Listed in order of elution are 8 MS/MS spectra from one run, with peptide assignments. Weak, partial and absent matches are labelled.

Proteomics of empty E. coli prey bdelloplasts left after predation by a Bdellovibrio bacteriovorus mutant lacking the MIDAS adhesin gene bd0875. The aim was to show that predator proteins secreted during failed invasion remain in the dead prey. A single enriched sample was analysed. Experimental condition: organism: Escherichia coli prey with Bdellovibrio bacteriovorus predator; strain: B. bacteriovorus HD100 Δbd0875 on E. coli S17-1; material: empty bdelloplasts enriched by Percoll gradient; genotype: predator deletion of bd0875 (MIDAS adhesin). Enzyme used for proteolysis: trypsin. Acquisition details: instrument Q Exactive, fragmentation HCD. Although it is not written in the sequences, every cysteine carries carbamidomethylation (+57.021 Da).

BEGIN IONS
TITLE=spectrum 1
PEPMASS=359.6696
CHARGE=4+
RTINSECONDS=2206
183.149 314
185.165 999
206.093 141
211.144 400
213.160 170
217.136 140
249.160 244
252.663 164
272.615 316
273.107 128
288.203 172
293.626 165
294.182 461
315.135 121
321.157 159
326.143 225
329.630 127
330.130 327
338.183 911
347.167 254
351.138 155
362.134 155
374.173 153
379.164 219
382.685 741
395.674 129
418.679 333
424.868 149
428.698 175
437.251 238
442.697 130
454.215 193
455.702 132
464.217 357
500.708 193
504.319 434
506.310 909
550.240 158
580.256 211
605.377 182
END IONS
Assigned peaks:
  249.160 a2
  321.157 y2-NH3
  338.183 y2
  437.251 y3
  580.256 y9++
Peptide: YIVNEVQDVYR plus a calcium ion in place of two protons (+37.947 Da), site not determined (speculative)
Observed mass: 1434.649 Da

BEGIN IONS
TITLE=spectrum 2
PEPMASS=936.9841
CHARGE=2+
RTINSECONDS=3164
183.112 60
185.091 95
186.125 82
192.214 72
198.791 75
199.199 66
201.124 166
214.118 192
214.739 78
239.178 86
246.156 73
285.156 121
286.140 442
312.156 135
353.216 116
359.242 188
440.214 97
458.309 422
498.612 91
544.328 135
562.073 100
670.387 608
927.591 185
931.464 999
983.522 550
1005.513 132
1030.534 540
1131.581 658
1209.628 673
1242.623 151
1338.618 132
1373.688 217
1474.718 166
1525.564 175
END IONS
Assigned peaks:
  183.112 internal TV-H2O
  201.124 internal TV
  246.156 y2
  286.140 b3
  312.156 internal PDV
  359.242 y3
  458.309 y4
  670.387 y6
  931.464 y8
  1030.534 y9
  1131.581 y10
  1242.623 y11-NH3
  1373.688 y12
  1474.718 y13
Peptide: GLDLTNQTVCTPDVIAR (firm)
Observed mass: 1871.954 Da

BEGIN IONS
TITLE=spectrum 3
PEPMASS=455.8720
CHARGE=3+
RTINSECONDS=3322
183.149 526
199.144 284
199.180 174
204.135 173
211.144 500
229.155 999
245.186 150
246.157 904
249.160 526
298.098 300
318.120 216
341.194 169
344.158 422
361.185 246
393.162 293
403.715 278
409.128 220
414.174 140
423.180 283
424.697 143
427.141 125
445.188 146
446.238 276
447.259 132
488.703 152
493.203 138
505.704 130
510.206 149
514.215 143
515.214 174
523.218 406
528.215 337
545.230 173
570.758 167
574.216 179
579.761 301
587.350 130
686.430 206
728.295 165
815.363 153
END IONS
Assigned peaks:
  246.157 y2
  249.160 a2
  344.158 y3-NH3
  361.185 y3
  445.188 y7++
  545.230 y9++
Peptide: YIAETFLEDAR + a calcium ion in place of two protons (+37.947 Da) (site open) (speculative)
Observed mass: 1364.594 Da

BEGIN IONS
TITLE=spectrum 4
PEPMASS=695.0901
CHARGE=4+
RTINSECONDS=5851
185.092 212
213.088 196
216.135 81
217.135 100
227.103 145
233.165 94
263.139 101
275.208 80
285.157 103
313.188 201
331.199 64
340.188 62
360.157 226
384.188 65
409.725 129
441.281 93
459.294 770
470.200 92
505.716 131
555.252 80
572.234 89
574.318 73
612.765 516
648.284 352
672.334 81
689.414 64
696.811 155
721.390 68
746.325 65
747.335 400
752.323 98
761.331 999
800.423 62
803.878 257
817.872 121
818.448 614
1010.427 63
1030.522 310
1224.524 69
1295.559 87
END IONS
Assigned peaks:
  185.092 b2
  275.208 y2
  313.188 internal AIQ
  340.188 internal PEI
  360.157 internal DPF
  384.188 b5
  409.725 y7++
  441.281 y4-H2O
  459.294 y4
  572.234 internal PDPFD
  574.318 y5
  672.334 internal PFDPSK
  721.390 y6
  818.448 y7
  1010.427 b10
  1030.522 y9
  1224.524 b12
  1295.559 b13
Peptide: SPAGAIQFEAVDAPEIIPDPFDPSKK with a calcium ion in place of two protons (+37.947 Da) (unlocalised) (tentative)
Observed mass: 2776.331 Da

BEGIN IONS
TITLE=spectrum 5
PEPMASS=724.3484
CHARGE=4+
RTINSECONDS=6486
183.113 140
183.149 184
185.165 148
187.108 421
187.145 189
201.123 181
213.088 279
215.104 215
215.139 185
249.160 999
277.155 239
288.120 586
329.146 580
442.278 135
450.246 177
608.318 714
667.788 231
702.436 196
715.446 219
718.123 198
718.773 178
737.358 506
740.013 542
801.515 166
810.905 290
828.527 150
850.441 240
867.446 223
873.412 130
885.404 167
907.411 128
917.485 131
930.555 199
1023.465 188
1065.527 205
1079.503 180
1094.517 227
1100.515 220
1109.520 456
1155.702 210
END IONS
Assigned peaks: none made
Peptide: no confident match
Observed mass: 2893.364 Da

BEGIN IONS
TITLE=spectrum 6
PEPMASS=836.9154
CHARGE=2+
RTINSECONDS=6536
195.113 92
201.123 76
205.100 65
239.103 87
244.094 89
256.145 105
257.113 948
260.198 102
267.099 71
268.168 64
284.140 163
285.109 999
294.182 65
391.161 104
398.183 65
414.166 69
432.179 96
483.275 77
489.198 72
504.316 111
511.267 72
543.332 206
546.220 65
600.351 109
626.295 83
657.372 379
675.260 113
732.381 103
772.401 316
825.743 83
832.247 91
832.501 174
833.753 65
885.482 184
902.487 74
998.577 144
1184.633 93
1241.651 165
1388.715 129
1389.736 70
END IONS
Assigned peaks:
  205.100 internal FG
  244.094 internal GGE
  256.145 internal PW-CO
  257.113 a2
  260.198 y2
  267.099 b2-H2O
  284.140 internal PW
  285.109 b2
  391.161 internal EFGG
  398.183 internal GGPW
  414.166 b3-H2O
  432.179 b3
  489.198 b4
  543.332 y4
  546.220 b5
  600.351 y5
  657.372 y6
  675.260 b6
  772.401 y7
  885.482 y8
  998.577 y9
  1184.633 y11
  1241.651 y12
  1388.715 y13
Peptide: (+26)-EEFGGELIDGGPWLK (good)
Observed mass: 1671.816 Da

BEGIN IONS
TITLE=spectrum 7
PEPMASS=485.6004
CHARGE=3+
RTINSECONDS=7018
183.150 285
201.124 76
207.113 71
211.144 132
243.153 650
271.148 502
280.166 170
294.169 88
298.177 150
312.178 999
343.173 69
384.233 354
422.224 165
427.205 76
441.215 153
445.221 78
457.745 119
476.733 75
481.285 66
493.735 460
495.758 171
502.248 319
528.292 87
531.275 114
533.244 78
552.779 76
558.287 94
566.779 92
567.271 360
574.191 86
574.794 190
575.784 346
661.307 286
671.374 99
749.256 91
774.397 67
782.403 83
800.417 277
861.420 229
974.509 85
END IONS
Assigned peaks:
  183.150 internal LP-CO
  201.124 internal IS
  211.144 internal LP
  243.153 a2
  271.148 b2
  280.166 internal PIS-H2O
  294.169 y2-H2O
  298.177 internal PIS
  312.178 y2
  384.233 b3
  427.205 y3
  481.285 b4
  661.307 y5
  774.397 y6
  861.420 y7
  974.509 y8
Peptide: (+26)-LMLPISLSFDHR (good)
Observed mass: 1453.779 Da

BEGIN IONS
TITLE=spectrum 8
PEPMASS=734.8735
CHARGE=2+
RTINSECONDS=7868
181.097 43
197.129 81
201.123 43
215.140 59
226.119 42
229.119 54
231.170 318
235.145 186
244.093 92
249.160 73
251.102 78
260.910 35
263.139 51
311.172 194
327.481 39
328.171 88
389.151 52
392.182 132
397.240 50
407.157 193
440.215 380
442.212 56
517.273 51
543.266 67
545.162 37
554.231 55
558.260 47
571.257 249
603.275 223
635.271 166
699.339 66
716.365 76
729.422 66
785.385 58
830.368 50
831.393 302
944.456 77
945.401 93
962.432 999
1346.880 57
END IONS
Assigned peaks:
  231.170 y2
  311.172 internal PVN
  328.171 b3
  392.182 internal YLD
  407.157 internal NEY
  440.215 internal PVNE
  442.212 b4
  554.231 b5-NH3
  571.257 b5
  603.275 internal PVNEY
  716.365 internal PVNEYL
  830.368 b7-NH3
  945.401 b8-NH3
  962.432 b8
Peptide: MPVNEYLDLYVI (good)
Observed mass: 1467.732 Da